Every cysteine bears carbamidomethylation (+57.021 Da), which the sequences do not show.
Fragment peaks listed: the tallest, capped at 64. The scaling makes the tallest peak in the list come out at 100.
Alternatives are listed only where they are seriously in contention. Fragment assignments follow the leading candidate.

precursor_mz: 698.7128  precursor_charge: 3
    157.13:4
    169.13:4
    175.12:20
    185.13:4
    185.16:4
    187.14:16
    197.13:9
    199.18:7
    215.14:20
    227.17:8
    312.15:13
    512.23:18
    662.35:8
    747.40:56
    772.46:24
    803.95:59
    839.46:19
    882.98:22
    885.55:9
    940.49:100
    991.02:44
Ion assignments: {"157.13": "AL-CO internal", "175.12": "y1", "185.13": "AL internal", "187.14": "a2", "197.13": "b2-H2O", "215.14": "b2", "312.15": "b3-H2O", "662.35": "y12²⁺", "747.40": "y14²⁺", "803.95": "y15²⁺", "839.46": "y16²⁺", "882.98": "y17²⁺", "940.49": "y18²⁺", "991.02": "y19²⁺"}
Best match: ITDSALVAAAALSDRYITSR
P(correct): 90%
Lower-ranked matches: n/a
Modifications: none | Precursor mass error: +2.3 ppm | Intensity explained: 84% | Bond coverage: 8 of 19 | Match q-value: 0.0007 | Precursor neutral mass: 2093.117 Da | Order not fixed by the main ion series: V7-A8, A9-S19

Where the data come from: Sample details: organism: Homo sapiens; material: dental calculus (ancient). Peptides were generated by digestion with trypsin. For these measurements the instrument was Q Exactive HF.